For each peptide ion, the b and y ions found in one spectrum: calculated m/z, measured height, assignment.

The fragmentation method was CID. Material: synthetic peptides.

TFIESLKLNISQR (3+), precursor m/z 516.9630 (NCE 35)
175.119 ... 0.004 "y1", 195.608 ... 0.001 "y3^2+", 249.123 ... 0.137 "b2", 252.150 ... 0.001 "y4^2+",
303.178 ... 0.005 "y2", 309.172 ... 0.002 "y5^2+", 362.207 ... 0.041 "b3", 365.714 ... 0.011 "y6^2+",
390.210 ... 0.030 "y3", 410.234 ... 0.003 "b7^2+", 429.761 ... 0.025 "y7^2+", 466.776 ... 0.009 "b8^2+",
486.303 ... 0.033 "y8^2+", 491.250 ... 0.050 "b4", 503.294 ... 0.021 "y4", 529.819 ... 0.099 "y9^2+",
578.282 ... 0.008 "b5", 580.340 ... 0.016 "b10^2+", 594.341 ... 0.325 "y10^2+", 617.337 ... 0.009 "y5",
623.856 ... 0.005 "b11^2+", 650.883 ... 1.000 "y11^2+", 691.366 ... 0.007 "b6", 724.417 ... 0.020 "y12^2+",
730.421 ... 0.007 "y6", 819.461 ... 0.003 "b7", 858.516 ... 0.001 "y7", 932.545 ... 0.004 "b8",
971.600 ... 0.001 "y8", 1046.588 ... 0.004 "b9", 1159.672 ... 0.001 "b10"

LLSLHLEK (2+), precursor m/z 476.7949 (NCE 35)
147.113 ... 0.012 "y1", 227.175 ... 0.151 "b2", 276.155 ... 0.029 "y2", 282.679 ... 0.001 "b5^2+",
314.207 ... 0.027 "b3", 320.195 ... 0.003 "y5^2+", 363.711 ... 0.119 "y6^2+", 389.239 ... 0.046 "y3",
420.253 ... 0.098 "y7^2+", 427.292 ... 0.008 "b4", 526.298 ... 0.078 "y4", 564.350 ... 0.036 "b5",
639.382 ... 0.077 "y5", 677.434 ... 0.043 "b6", 726.414 ... 1.000 "y6", 806.477 ... 0.078 "b7",
839.499 ... 0.051 "y7"

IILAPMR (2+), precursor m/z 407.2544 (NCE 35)
175.119 ... 0.043 "y1", 227.175 ... 0.450 "b2", 294.170 ... 0.046 "y5^2+", 306.159 ... 0.006 "y2",
340.259 ... 0.184 "b3", 350.712 ... 0.022 "y6^2+", 403.212 ... 0.034 "y3", 474.249 ... 0.119 "y4",
587.333 ... 1.000 "y5", 639.390 ... 0.006 "b6", 700.417 ... 0.018 "y6"

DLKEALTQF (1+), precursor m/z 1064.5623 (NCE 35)
357.213 ... 0.034 "b3", 395.193 ... 0.040 "y3", 486.256 ... 0.130 "b4", 508.277 ... 0.044 "y4",
557.293 ... 0.190 "b5", 579.314 ... 0.051 "y5", 670.377 ... 0.617 "b6", 708.356 ... 0.079 "y6",
771.425 ... 0.528 "b7", 836.451 ... 0.245 "y7", 899.483 ... 1.000 "b8", 949.535 ... 0.524 "y8"

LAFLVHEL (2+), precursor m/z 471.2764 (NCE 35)
185.128 ... 0.287 "b2", 249.140 ... 0.002 "y4^2+", 261.145 ... 0.022 "y2", 332.197 ... 0.171 "b3",
341.208 ... 0.002 "b6^2+", 379.216 ... 0.329 "y6^2+", 398.203 ... 0.155 "y3", 405.729 ... 0.033 "b7^2+",
414.734 ... 0.014 "y7^2+", 445.281 ... 0.173 "b4", 497.272 ... 0.377 "y4", 544.349 ... 0.089 "b5",
610.356 ... 0.253 "y5", 681.408 ... 0.025 "b6", 757.424 ... 1.000 "y6", 810.451 ... 0.021 "b7",
828.461 ... 0.068 "y7"

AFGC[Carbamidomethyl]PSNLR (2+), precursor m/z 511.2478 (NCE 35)
175.119 ... 0.023 "y1", 219.113 ... 0.161 "b2", 245.143 ... 0.009 "y4^2+", 276.134 ... 0.046 "b3",
288.203 ... 0.036 "y2", 293.669 ... 0.015 "y5^2+", 373.684 ... 0.087 "y6^2+", 402.195 ... 0.078 "y7^2+",
402.246 ... 0.078 "y3", 436.165 ... 0.428 "b4", 475.729 ... 0.098 "y8^2+", 489.278 ... 0.082 "y4",
533.218 ... 0.015 "b5", 586.331 ... 1.000 "y5", 620.250 ... 0.023 "b6", 734.293 ... 0.021 "b7",
746.361 ... 0.080 "y6", 803.383 ... 0.577 "y7", 847.377 ... 0.024 "b8", 950.451 ... 0.001 "y8"

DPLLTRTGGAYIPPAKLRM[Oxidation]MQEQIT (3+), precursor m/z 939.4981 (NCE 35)
326.171 ... 0.016 "b3", 361.208 ... 0.007 "y3", 399.229 ... 0.003 "b7^2+", 439.255 ... 0.016 "b4",
456.251 ... 0.012 "b9^2+", 490.251 ... 0.014 "y4", 491.769 ... 0.034 "b10^2+", 526.747 ... 0.006 "y8^2+",
540.303 ... 0.014 "b5", 573.301 ... 0.186 "b11^2+", 583.289 ... 0.020 "y9^2+", 618.309 ... 0.018 "y5",
629.843 ... 0.084 "b12^2+", 647.336 ... 0.018 "y10^2+", 678.370 ... 0.032 "b13^2+", 696.404 ... 0.026 "b6",
731.381 ... 0.028 "y12^2+", 749.350 ... 0.082 "y6", 762.414 ... 0.039 "b15^2+", 779.908 ... 1.000 "y13^2+",
797.452 ... 0.024 "b7", 826.462 ... 0.021 "b16^2+", 836.450 ... 0.048 "y14^2+", 854.473 ... 0.021 "b8",
883.004 ... 0.050 "b17^2+", 896.385 ... 0.096 "y7", 911.495 ... 0.040 "b9", 953.500 ... 0.009 "y16^2+",
961.055 ... 0.050 "b18^2+", 982.532 ... 0.153 "b10", 1010.521 ... 0.029 "y18^2+", 1034.572 ... 0.011 "b19^2+",
1052.486 ... 0.041 "y8", 1061.045 ... 0.030 "y19^2+", 1100.093 ... 0.071 "b20^2+", 1139.096 ... 0.033 "y20^2+",
1145.595 ... 0.405 "b11", 1164.122 ... 0.051 "b21^2+", 1165.570 ... 0.076 "y9", 1189.620 ... 0.026 "y21^2+",
1228.643 ... 0.117 "b22^2+", 1258.679 ... 0.944 "b12", 1292.672 ... 0.103 "b23^2+", 1293.665 ... 0.071 "y10",
1302.704 ... 0.010 "y23^2+", 1355.732 ... 0.003 "b13", 1364.703 ... 0.015 "y11", 1452.785 ... 0.001 "b14",
1461.755 ... 0.078 "y12", 1523.822 ... 0.010 "b15", 1558.808 ... 0.197 "y13", 1651.917 ... 0.001 "b16",
1671.892 ... 0.002 "y14"

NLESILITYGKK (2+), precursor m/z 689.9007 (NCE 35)
228.134 ... 0.194 "b2", 275.208 ... 0.014 "y2", 332.229 ... 0.064 "y3", 355.216 ... 0.001 "y6^2+",
357.177 ... 0.226 "b3", 411.758 ... 0.008 "y7^2+", 444.209 ... 0.095 "b4", 468.300 ... 0.015 "y8^2+",
495.293 ... 0.199 "y4", 557.293 ... 0.068 "b5", 576.337 ... 0.421 "y10^2+", 596.340 ... 0.538 "y5",
632.879 ... 0.249 "y11^2+", 670.377 ... 0.125 "b6", 709.424 ... 0.610 "y6", 783.461 ... 0.049 "b7",
822.508 ... 1.000 "y7", 884.509 ... 0.039 "b8", 935.592 ... 0.314 "y8", 1022.624 ... 0.962 "y9",
1047.572 ... 0.014 "b9", 1104.594 ... 0.021 "b10", 1151.667 ... 0.777 "y10", 1232.688 ... 0.027 "b11",
1264.751 ... 0.003 "y11"

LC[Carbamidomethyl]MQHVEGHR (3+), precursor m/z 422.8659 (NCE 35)
175.119 ... 0.033 "y1", 185.103 ... 0.004 "y3^2+", 274.122 ... 0.129 "b2", 299.159 ... 0.028 "y5^2+",
312.178 ... 0.007 "y2", 335.644 ... 0.034 "b5^2+", 367.688 ... 0.080 "y6^2+", 369.199 ... 0.054 "y3",
385.178 ... 0.072 "b6^2+", 405.162 ... 0.051 "b3", 431.718 ... 0.011 "y7^2+", 449.699 ... 0.014 "b7^2+",
478.210 ... 0.005 "b8^2+", 497.238 ... 1.000 "y8^2+", 546.739 ... 0.021 "b9^2+", 577.253 ... 0.351 "y9^2+",
597.310 ... 0.039 "y5", 670.280 ... 0.029 "b5", 734.369 ... 0.019 "y6", 769.348 ... 0.001 "b6",
862.428 ... 0.001 "y7", 898.391 ... 0.001 "b7", 955.412 ... 0.001 "b8"

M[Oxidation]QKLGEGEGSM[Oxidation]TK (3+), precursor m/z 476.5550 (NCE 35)
147.113 ... 0.018 "y1", 198.102 ... 0.005 "y3^2+", 241.618 ... 0.009 "y4^2+", 248.160 ... 0.055 "y2",
259.144 ... 0.038 "b4^2+", 270.128 ... 0.081 "y5^2+", 276.101 ... 0.128 "b2", 334.650 ... 0.045 "y6^2+",
352.176 ... 0.112 "b6^2+", 363.160 ... 0.142 "y7^2+", 380.687 ... 0.087 "b7^2+", 395.196 ... 0.076 "y3",
404.196 ... 0.059 "b3", 427.682 ... 0.110 "y8^2+", 445.208 ... 0.548 "b8^2+", 482.228 ... 0.065 "y4",
512.734 ... 0.177 "y10^2+", 517.235 ... 0.091 "b10^2+", 517.280 ... 0.091 "b4", 539.249 ... 1.000 "y5",
574.302 ... 0.083 "b5", 576.782 ... 0.678 "y11^2+", 590.752 ... 0.047 "b11^2+", 640.811 ... 0.132 "y12^2+",
641.276 ... 0.163 "b12^2+", 668.292 ... 0.112 "y6", 703.344 ... 0.180 "b6", 725.313 ... 0.228 "y7",
760.366 ... 0.050 "b7", 854.356 ... 0.015 "y8", 889.408 ... 0.021 "b8", 911.378 ... 0.008 "y9",
1024.462 ... 0.002 "y10", 1033.462 ... 0.001 "b10", 1180.497 ... 0.001 "b11"

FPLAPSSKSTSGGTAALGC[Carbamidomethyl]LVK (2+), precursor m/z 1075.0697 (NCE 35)
358.213 ... 0.036 "b3", 359.265 ... 0.021 "y3", 429.250 ... 0.155 "b4", 519.296 ... 0.036 "y4",
526.302 ... 0.022 "b5", 552.290 ... 0.003 "b11^2+", 567.303 ... 0.003 "y12^2+", 576.317 ... 0.221 "y5",
609.312 ... 0.012 "b13^2+", 613.334 ... 0.040 "b6", 661.343 ... 0.007 "y14^2+", 689.401 ... 0.141 "y6",
695.354 ... 0.003 "b15^2+", 700.366 ... 0.045 "b7", 725.390 ... 0.036 "y15^2+", 730.873 ... 0.022 "b16^2+",
760.439 ... 0.113 "y7", 768.906 ... 0.054 "y16^2+", 812.422 ... 0.048 "y17^2+", 828.461 ... 0.218 "b8",
831.476 ... 0.107 "y8", 860.949 ... 1.000 "y18^2+", 895.941 ... 0.053 "b19^2+", 896.467 ... 0.687 "y19^2+",
915.493 ... 0.050 "b9", 932.523 ... 0.067 "y9", 952.483 ... 0.071 "b20^2+", 953.009 ... 0.230 "y20^2+",
989.545 ... 0.124 "y10", 1001.536 ... 0.407 "y21^2+", 1002.017 ... 0.407 "b21^2+", 1016.541 ... 0.138 "b10",
1046.566 ... 0.522 "y11", 1103.573 ... 0.094 "b11", 1133.598 ... 0.215 "y12", 1160.595 ... 0.061 "b12",
1217.616 ... 0.041 "b13", 1234.646 ... 0.217 "y13", 1318.664 ... 0.048 "b14", 1321.678 ... 0.661 "y14",
1389.701 ... 0.099 "b15", 1449.773 ... 0.132 "y15", 1460.738 ... 0.121 "b16", 1536.805 ... 0.089 "y16",
1573.822 ... 0.169 "b17", 1623.837 ... 0.061 "y17", 1630.844 ... 0.056 "b18", 1720.890 ... 0.890 "y18",
1790.874 ... 0.028 "b19", 1791.927 ... 0.137 "y19", 1903.958 ... 0.014 "b20", 1905.011 ... 0.052 "y20"

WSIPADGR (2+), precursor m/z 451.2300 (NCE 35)
175.119 ... 0.061 "y1", 232.140 ... 0.066 "y2", 258.132 ... 0.116 "y5^2+", 274.119 ... 0.108 "b2",
314.674 ... 0.083 "y6^2+", 347.167 ... 0.009 "y3", 358.190 ... 0.007 "y7^2+", 387.203 ... 0.078 "b3",
418.204 ... 0.021 "y4", 484.255 ... 0.006 "b4", 515.257 ... 1.000 "y5", 555.293 ... 0.009 "b5",
628.341 ... 0.191 "y6", 670.320 ... 0.035 "b6", 715.373 ... 0.051 "y7", 727.341 ... 0.016 "b7"

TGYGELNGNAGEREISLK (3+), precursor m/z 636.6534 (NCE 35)
260.197 ... 0.006 "y2", 295.181 ... 0.001 "y5^2+", 322.140 ... 0.044 "b3", 347.229 ... 0.007 "y3",
373.232 ... 0.004 "y6^2+", 379.161 ... 0.013 "b4", 437.753 ... 0.003 "y7^2+", 460.313 ... 0.011 "y4",
466.264 ... 0.011 "y8^2+", 501.783 ... 0.012 "y9^2+", 508.204 ... 0.037 "b5", 558.804 ... 0.016 "y10^2+",
587.315 ... 0.081 "y11^2+", 589.356 ... 0.003 "y5", 621.288 ... 0.027 "b6", 644.336 ... 0.071 "y12^2+",
700.878 ... 0.221 "y13^2+", 724.824 ... 0.005 "b14^2+", 735.331 ... 0.006 "b7", 745.457 ... 0.004 "y6",
765.400 ... 0.186 "y14^2+", 781.366 ... 0.002 "b15^2+", 792.352 ... 0.001 "b8", 793.910 ... 1.000 "y15^2+",
824.882 ... 0.009 "b16^2+", 874.499 ... 0.004 "y7", 875.442 ... 0.321 "y16^2+", 881.424 ... 0.006 "b17^2+",
903.953 ... 0.087 "y17^2+", 906.395 ... 0.004 "b9", 931.521 ... 0.003 "y8", 977.432 ... 0.001 "b10",
1002.558 ... 0.002 "y9", 1034.454 ... 0.001 "b11", 1116.601 ... 0.001 "y10", 1163.496 ... 0.001 "b12",
1173.622 ... 0.001 "y11", 1448.640 ... 0.001 "b14", 1529.792 ... 0.001 "y14"